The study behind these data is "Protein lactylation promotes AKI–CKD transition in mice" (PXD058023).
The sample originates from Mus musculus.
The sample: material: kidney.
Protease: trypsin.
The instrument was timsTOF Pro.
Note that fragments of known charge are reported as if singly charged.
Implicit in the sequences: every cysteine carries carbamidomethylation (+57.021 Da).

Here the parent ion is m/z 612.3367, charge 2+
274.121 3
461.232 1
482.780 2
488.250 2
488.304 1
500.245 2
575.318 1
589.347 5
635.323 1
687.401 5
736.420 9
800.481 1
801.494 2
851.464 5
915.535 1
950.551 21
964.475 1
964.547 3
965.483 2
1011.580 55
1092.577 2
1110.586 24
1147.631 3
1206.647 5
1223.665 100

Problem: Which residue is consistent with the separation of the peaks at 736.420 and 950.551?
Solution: A difference of 214.131 is observed; it matches lysine (K) with hydroxyisobutyrylation, residue mass 214.132.

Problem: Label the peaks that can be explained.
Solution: [(274.121, "b2"), (488.250, "b3"), (488.304, "y4"), (589.347, "y5"), (635.323, "b4"), (736.420, "y6"), (950.551, "y7"), (964.475, "b7"), (1092.577, "y8-H2O"), (1110.586, "y8"), (1223.665, "parent")]

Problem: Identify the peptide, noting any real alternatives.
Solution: ICK[hydroxyisobutyryl]FTEVLK
P(correct): 90%

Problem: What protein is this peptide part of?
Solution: Large ribosomal subunit protein uL13 (Rpl13a, P19253), residues 189 to 197; number of other genes with the same peptide: 1.

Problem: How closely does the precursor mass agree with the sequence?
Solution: The m/z should be 612.3388 in theory, so the error is -3.5 ppm.